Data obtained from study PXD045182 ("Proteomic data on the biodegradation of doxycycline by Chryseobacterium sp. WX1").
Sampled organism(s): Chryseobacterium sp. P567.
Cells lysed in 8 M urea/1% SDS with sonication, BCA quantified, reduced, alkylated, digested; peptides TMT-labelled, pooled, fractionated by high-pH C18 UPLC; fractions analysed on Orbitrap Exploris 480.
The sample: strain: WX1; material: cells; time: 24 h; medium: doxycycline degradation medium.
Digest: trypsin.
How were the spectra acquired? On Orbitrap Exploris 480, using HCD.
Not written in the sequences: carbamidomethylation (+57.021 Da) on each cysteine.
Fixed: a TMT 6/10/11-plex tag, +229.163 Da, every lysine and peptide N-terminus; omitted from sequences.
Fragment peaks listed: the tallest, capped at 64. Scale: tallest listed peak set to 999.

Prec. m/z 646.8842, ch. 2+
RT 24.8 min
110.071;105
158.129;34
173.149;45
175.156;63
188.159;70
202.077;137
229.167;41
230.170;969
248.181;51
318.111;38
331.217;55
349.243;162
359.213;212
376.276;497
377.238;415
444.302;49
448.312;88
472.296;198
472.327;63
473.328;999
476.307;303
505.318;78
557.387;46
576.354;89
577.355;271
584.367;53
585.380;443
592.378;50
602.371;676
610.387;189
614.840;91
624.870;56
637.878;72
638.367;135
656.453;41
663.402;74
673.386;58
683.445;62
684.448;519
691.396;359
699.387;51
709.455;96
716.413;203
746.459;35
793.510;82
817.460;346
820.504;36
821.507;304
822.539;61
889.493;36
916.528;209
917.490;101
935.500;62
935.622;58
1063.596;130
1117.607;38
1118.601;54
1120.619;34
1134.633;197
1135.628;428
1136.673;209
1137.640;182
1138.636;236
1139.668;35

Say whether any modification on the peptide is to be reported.
No modifications to list.

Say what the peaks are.
376.28	y1
505.32	y2
602.37	y3
716.41	y4
817.46	y5
916.53	y6
377.24	b1
476.31	b2
577.36	b3
691.40	b4
917.49	b6
699.39	y4-NH3
673.39	b4-H2O
349.24	a1
448.31	a2
663.40	a4
889.49	a6
637.88	prec-H2O 2+
638.37	prec-NH3 2+
230.17	cleaved tag

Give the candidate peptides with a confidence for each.
FVTNPEK - 99%

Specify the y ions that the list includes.
y1, y2, y3, y4, y5 and y6.